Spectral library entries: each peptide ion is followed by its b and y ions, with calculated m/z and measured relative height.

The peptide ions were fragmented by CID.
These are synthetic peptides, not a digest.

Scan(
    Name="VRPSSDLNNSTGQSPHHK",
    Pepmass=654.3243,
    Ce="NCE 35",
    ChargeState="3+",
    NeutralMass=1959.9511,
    data={
    642.3206: (999, "b6"),
    790.3954: (330, "y7"),
    839.4006: (320, "b16(2+)"),
    907.9301: (303, "b17(2+)"),
    891.4431: (251, "y8"),
    518.2834: (233, "y4"),
    605.3154: (232, "y5"),
    853.3981: (199, "y16(2+)"),
    869.4476: (197, "b8"),
    755.4046: (158, "b7"),
    527.2936: (131, "b5"),
    978.4752: (116, "y9"),
    492.2489: (115, "b9(2+)"),
    535.7649: (109, "b10(2+)"),
    983.4905: (106, "b9"),
    722.3448: (84, "b14(2+)"),
    284.1717: (79, "y2"),
    256.1768: (76, "b2"),
    489.7412: (70, "y9(2+)"),
    678.8287: (63, "b13(2+)"),
    603.7842: (62, "y11(2+)"),
    546.7627: (60, "y10(2+)"),
    421.2306: (57, "y3"),
    395.7014: (54, "y7(2+)"),
    586.2888: (51, "b11(2+)"),
    733.3740: (50, "y6"),
    446.2252: (44, "y8(2+)"),
    1070.5225: (43, "b10"),
    435.2274: (42, "b8(2+)"),
    1092.5181: (35, "y10"),
    378.2060: (31, "b7(2+)"),
    1171.5702: (27, "b11"),
    770.8712: (18, "b15(2+)"),
    1228.5917: (17, "b12"),
    440.2616: (13, "b4"),
    303.1613: (11, "y5(2+)"),
    1443.6823: (10, "b14"),
    1356.6503: (8, "b13"),
    321.6639: (8, "b6(2+)"),
    367.1906: (8, "y6(2+)"),
    259.6453: (8, "y4(2+)"),
    761.3557: (5, "y14(2+)"),
    211.1190: (5, "y3(2+)"),
    1206.5610: (4, "y11"),
    804.8717: (4, "y15(2+)"),
    931.4486: (1, "y17(2+)"),
    353.2296: (1, "b3"),
    1540.7350: (1, "b15")
}
)

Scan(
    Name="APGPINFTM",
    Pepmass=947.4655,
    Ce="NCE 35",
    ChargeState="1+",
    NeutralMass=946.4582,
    data={
    779.3756: (999, "y7"),
    876.4284: (648, "y8"),
    697.3668: (521, "b7"),
    798.4145: (407, "b8"),
    722.3542: (375, "y6"),
    436.2554: (321, "b5"),
    512.2173: (293, "y4"),
    550.2984: (270, "b6"),
    625.3014: (35, "y5"),
    323.1714: (10, "b4"),
    398.1744: (10, "y3")
}
)

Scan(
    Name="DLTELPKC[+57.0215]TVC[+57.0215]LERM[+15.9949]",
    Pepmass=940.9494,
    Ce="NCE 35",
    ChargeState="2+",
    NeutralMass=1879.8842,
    data={
    1309.6061: (999, "y10"),
    883.4359: (397, "y14(2+)"),
    655.3067: (270, "y10(2+)"),
    711.8488: (241, "y11(2+)"),
    1084.4584: (212, "y8"),
    858.4264: (166, "b14(2+)"),
    826.8939: (139, "y13(2+)"),
    924.4277: (106, "y7"),
    724.3116: (102, "y5"),
    459.2086: (83, "b4"),
    572.2926: (70, "b5"),
    1422.6902: (63, "y11"),
    776.3701: (60, "y12(2+)"),
    1212.5533: (56, "y9"),
    823.3801: (52, "y6"),
    1559.7444: (49, "b13"),
    606.7803: (40, "y9(2+)"),
    322.1544: (38, "y2"),
    564.2810: (28, "y4"),
    957.4710: (28, "b8"),
    1157.5870: (27, "b10"),
    330.1660: (22, "b3"),
    451.1969: (22, "y3"),
    1058.5187: (20, "b9"),
    780.3759: (17, "b13(2+)"),
    797.4404: (15, "b7"),
    1430.7018: (14, "b12"),
    1551.7328: (12, "y12"),
    659.3125: (11, "b11(2+)"),
    669.3454: (10, "b6"),
    1317.6177: (9, "b11"),
    1652.7805: (7, "y13"),
    399.2238: (5, "b7(2+)"),
    579.2972: (4, "b10(2+)"),
    479.2391: (4, "b8(2+)"),
    1715.8455: (3, "b14")
}
)

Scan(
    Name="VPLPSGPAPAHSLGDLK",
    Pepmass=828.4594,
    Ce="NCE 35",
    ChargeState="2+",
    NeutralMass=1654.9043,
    data={
    673.8568: (999, "y14(2+)"),
    698.8646: (216, "b15(2+)"),
    730.3988: (206, "y15(2+)"),
    1346.7063: (197, "y14"),
    937.5101: (180, "y9"),
    778.9252: (157, "y16(2+)"),
    1105.6000: (134, "y11"),
    1396.7219: (104, "b15"),
    755.4066: (69, "b16(2+)"),
    1162.6215: (68, "y12"),
    581.8144: (66, "y12(2+)"),
    632.3614: (66, "y6"),
    260.1969: (56, "y2"),
    1024.5575: (52, "b11"),
    719.4086: (49, "b8"),
    1249.6536: (47, "y13"),
    769.4203: (46, "y7"),
    1459.7904: (45, "y15"),
    625.3304: (38, "y13(2+)"),
    1224.6736: (29, "b13"),
    887.4985: (27, "b10"),
    545.3293: (26, "y5"),
    310.2125: (22, "b3"),
    432.2453: (22, "y4"),
    1111.5895: (21, "b12"),
    551.3188: (19, "b6"),
    469.2587: (13, "y9(2+)"),
    553.3036: (13, "y11(2+)"),
    1008.5472: (13, "y10"),
    494.2973: (12, "b5"),
    641.3511: (11, "b14(2+)"),
    1281.6949: (11, "b14"),
    1509.8060: (11, "b16"),
    556.2984: (8, "b12(2+)"),
    375.2238: (7, "y3"),
    840.4574: (6, "y8"),
    407.2653: (6, "b4"),
    612.8404: (6, "b13(2+)"),
    648.3715: (4, "b7"),
    504.7773: (3, "y10(2+)"),
    816.4614: (2, "b9"),
    1556.8431: (1, "y16")
}
)

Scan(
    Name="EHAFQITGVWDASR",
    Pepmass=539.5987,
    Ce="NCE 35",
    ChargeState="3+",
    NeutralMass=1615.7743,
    data={
    634.2944: (999, "y5"),
    492.2509: (674, "b9(2+)"),
    585.2905: (349, "b10(2+)"),
    448.2150: (328, "y4"),
    790.3842: (264, "y7"),
    317.6508: (215, "y5(2+)"),
    414.2060: (200, "b7(2+)"),
    642.8040: (162, "b11(2+)"),
    446.2196: (154, "y8(2+)"),
    678.3226: (150, "b12(2+)"),
    884.4261: (142, "b8"),
    983.4945: (142, "b9"),
    442.7167: (133, "b8(2+)"),
    395.6957: (116, "y7(2+)"),
    726.3569: (114, "b6"),
    333.1881: (99, "y3"),
    733.3628: (81, "y6"),
    827.4046: (77, "b7"),
    891.4319: (73, "y8"),
    613.2729: (71, "b5"),
    721.8386: (70, "b13(2+)"),
    262.1510: (60, "y2"),
    367.1850: (60, "y6(2+)"),
    363.6821: (49, "b6(2+)"),
    502.7616: (42, "y9(2+)"),
    175.1190: (15, "y1"),
    485.2143: (11, "b4"),
    307.1401: (11, "b5(2+)"),
    640.3251: (5, "y11(2+)"),
    744.3731: (5, "y13(2+)"),
    1004.5160: (4, "y9"),
    267.1088: (3, "b2"),
    338.1459: (3, "b3"),
    243.1108: (3, "b4(2+)"),
    675.8437: (3, "y12(2+)"),
    566.7909: (2, "y10(2+)"),
    224.6112: (2, "y4(2+)"),
    167.0977: (1, "y3(2+)")
}
)

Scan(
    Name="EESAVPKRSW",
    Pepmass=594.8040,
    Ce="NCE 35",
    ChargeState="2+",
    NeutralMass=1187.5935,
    data={
    673.3780: (999, "y5"),
    465.7614: (180, "y8(2+)"),
    772.4464: (94, "y6"),
    530.2827: (78, "y9(2+)"),
    516.2300: (55, "b5"),
    417.1616: (53, "b4"),
    576.3253: (51, "y4"),
    930.5156: (49, "y8"),
    492.7591: (44, "b9(2+)"),
    337.1927: (42, "y5(2+)"),
    448.2303: (38, "y3"),
    386.7269: (36, "y6(2+)"),
    371.1925: (33, "b7(2+)"),
    843.4835: (30, "y7"),
    259.0925: (26, "b2"),
    449.2431: (15, "b8(2+)"),
    346.1245: (14, "b3"),
    422.2454: (14, "y7(2+)"),
    292.1292: (10, "y2"),
    897.4789: (9, "b8"),
    984.5109: (3, "b9"),
    205.0972: (2, "y1"),
    613.2828: (2, "b6"),
    741.3777: (1, "b7"),
    1059.5582: (1, "y9")
}
)

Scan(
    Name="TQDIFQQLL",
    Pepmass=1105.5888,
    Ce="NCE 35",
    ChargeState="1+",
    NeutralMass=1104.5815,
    data={
    974.4942: (999, "b8"),
    861.4101: (334, "b7"),
    733.3515: (135, "b6"),
    648.3715: (86, "y5"),
    605.2930: (52, "b5"),
    501.3031: (44, "y4"),
    458.2245: (34, "b4"),
    876.4825: (27, "y7"),
    761.4556: (19, "y6"),
    345.1405: (17, "b3"),
    373.2445: (10, "y3"),
    1004.5411: (2, "y8")
}
)